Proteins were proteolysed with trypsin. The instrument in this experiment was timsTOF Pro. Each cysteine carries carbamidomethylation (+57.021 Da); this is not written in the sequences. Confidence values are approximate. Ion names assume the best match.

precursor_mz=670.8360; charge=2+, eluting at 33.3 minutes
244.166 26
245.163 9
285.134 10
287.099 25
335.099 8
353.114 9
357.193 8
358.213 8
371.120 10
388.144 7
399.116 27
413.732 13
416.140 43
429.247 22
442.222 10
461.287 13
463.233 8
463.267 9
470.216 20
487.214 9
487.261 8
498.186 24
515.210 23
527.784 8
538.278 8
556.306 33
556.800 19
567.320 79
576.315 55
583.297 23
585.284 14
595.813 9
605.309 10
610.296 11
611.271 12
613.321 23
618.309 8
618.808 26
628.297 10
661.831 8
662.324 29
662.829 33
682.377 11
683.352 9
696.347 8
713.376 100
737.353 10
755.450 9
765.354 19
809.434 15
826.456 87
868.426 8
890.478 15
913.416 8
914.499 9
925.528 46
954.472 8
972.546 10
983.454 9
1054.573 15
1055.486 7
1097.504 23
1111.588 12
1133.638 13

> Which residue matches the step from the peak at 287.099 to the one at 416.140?
With a residue mass of 129.043, glutamate (E) matches the gap of 129.041.

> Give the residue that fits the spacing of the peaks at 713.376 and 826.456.
The distance between the peaks is 113.080, which fits the residue mass of leucine or isoleucine (L/I), 113.084.

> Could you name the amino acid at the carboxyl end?
K = lysine.

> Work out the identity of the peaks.
y2	244.166
y3	358.213
y4	429.247
y5	576.315
y6	713.376
y6²⁺	357.193
y7	826.456
y7²⁺	413.732
y8	925.528
y8²⁺	463.267
y9	1054.573
y9²⁺	527.784
y10	1111.588
y10²⁺	556.306
y11²⁺	613.321
b3	287.099
b4	416.140
b5	515.210
b6	628.297
b7	765.354
b9	983.454
b10	1097.504
y6-NH3	696.347
y7-NH3	809.434
b4-NH3	399.116
b5-NH3	498.186
b6-NH3	611.271
a5	487.214
precursor-H2O²⁺	661.831
precursor-NH3²⁺	662.324
HF internal	285.134
HFAN internal	470.216
precursor-NH3²⁺ 13C	662.829

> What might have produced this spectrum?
{"DNGEVIHFANPK": "99%"}

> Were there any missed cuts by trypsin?
Zero.

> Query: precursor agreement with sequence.
We calculate m/z 670.8333, so the error is +4.0 ppm.

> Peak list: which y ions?
y2, y3, y4, y5, y6, y7, y8, y9, y10 and y11.